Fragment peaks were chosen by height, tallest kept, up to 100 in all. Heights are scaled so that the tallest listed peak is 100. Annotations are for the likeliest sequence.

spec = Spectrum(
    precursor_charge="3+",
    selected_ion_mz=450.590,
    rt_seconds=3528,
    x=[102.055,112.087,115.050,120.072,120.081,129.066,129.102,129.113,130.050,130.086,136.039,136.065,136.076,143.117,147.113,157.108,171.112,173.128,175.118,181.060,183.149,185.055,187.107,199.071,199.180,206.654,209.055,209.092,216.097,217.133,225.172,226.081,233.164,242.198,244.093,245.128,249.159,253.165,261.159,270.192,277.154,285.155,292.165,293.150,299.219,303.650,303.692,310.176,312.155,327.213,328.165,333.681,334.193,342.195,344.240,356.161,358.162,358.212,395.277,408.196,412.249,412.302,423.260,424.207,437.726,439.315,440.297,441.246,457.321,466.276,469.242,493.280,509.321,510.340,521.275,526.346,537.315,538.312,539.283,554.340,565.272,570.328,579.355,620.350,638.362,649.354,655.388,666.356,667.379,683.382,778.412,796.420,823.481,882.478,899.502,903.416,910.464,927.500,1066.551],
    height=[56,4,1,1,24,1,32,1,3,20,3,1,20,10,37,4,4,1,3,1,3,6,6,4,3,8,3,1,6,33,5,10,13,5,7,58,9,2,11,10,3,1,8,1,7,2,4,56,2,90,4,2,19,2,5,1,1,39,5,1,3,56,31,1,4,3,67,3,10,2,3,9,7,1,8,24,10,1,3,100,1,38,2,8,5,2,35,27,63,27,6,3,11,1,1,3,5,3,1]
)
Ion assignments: 102.055 imm E, 112.087 imm R-NH3, 120.081 imm F, 129.102 y1-H2O, 129.113 a1, 130.086 y1-NH3, 136.076 imm Y, 143.117 internal LG-CO, 147.113 y1, 171.112 internal LG, 216.097 internal NE-CO, 217.133 internal PF-CO, 226.081 internal NE-H2O, 233.164 internal FL-CO, 242.198 a2, 244.093 internal NE, 245.128 internal PF, 253.165 b2-NH3, 261.159 internal FL, 270.192 b2, 277.154 y4-NH3²⁺, 285.155 internal GIN, 292.165 y2-H2O, 293.150 y2-NH3, 299.219 a3, 310.176 y2, 327.213 b3, 333.681 b6-NH3²⁺, 334.193 y5²⁺, 342.195 b6²⁺, 358.212 internal PFL, 412.302 a4, 423.260 y3, 440.297 b4, 521.275 internal PFLY, 526.346 a5, 537.315 b5-NH3, 554.340 b5, 570.328 y4, 655.388 a6, 666.356 b6-NH3, 667.379 y5, 683.382 b6, 778.412 y6-H2O, 796.420 y6, 899.502 a8, 910.464 y7, 927.500 b8
Sequence: RLGINEPFLYK
Chance of being right: 99%
Mods: none
Calculated monoisotopic mass: 1348.7503 Da
Cleavages seen: 9 of 10
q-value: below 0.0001
Source protein: Alanine--tRNA ligase (alaS, Q8CWY0)
Residues: 319-329
Protein's organism: Streptococcus mutans
Order not shown by the fragments: R1-L2

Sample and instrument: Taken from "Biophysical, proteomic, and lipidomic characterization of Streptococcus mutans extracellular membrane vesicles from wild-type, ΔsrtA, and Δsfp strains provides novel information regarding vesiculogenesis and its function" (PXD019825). Organism of origin: Streptococcus mutans serotype C. Recorded for this sample: material: cytoplasmic membrane; medium: Terleckyj defined medium; genotype: wild type. The digesting enzyme was trypsin. Measurements were performed with Q Exactive HF as the instrument.